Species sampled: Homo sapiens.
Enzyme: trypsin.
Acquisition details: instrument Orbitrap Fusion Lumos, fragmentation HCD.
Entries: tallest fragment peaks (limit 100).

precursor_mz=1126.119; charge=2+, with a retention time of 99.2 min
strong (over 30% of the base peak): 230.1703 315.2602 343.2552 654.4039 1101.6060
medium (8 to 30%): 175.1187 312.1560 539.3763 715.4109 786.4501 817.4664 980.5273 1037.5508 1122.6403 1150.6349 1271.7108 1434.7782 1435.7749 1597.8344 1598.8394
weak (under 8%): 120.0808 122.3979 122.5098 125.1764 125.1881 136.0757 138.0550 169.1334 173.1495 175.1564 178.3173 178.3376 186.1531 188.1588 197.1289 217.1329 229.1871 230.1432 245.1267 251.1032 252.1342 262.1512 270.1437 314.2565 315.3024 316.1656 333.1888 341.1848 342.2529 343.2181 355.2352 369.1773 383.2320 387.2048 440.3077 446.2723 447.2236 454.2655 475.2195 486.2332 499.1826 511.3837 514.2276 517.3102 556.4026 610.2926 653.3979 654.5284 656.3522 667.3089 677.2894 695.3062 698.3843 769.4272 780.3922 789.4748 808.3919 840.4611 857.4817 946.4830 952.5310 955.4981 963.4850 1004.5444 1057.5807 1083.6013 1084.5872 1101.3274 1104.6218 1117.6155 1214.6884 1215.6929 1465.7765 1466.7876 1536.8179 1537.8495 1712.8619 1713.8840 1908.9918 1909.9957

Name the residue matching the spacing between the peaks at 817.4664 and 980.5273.
Observed 163.0609, residue mass 163.0633, matched to tyrosine (Y).

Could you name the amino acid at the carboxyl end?
Arginine, R.

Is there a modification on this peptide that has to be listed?
Yes, the peptide carries a TMT 6/10/11-plex tag on the N-terminus.

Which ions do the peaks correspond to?
120.0808 (Imm-F), 136.0757 (Imm-Y), 169.1334 (int PV-CO), 175.1187 (y1), 197.1289 (int PV), 230.1703 (tag ion), 245.1267 (y2-NH3), 252.1342 (int APT-H2O), 262.1512 (y2), 270.1437 (int APT), 312.1560 (int PVD), 315.2602 (a1), 316.1656 (y3-NH3), 333.1888 (y3), 341.1848 (int AAPT), 343.2552 (b1), 383.2320 (int PTAL), 387.2048 (int PFAA), 440.3077 (b2), 446.2723 (y4), 454.2655 (int PTALA), 475.2195 (int PVDY), 499.1826 (int DYYG), 511.3837 (a3), 517.3102 (y5), 539.3763 (b3), 654.4039 (b4), 695.3062 (int PVDYYG), 698.3843 (y7-NH3), 715.4109 (y7), 769.4272 (y8-NH3), 786.4501 (y8), 789.4748 (a5), 817.4664 (b5), 840.4611 (y9-NH3), 857.4817 (y9), 946.4830 (y18-NH3²⁺), 952.5310 (a6), 980.5273 (b6), 1004.5444 (y10), 1037.5508 (b7), 1083.6013 (y11-H2O), 1084.5872 (y11-NH3), 1101.6060 (y11), 1117.6155 (p-NH3²⁺), 1122.6403 (a8), 1150.6349 (b8), 1214.6884 (y12), 1271.7108 (y13), 1434.7782 (y14), 1435.7749 (y14+i), 1536.8179 (b12), 1597.8344 (y15), 1598.8394 (y15+i), 1712.8619 (y16), 1908.9918 (y18)

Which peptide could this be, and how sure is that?
[+229.1629]-LPVDYYGIPFAAPTALASR, probability 0.99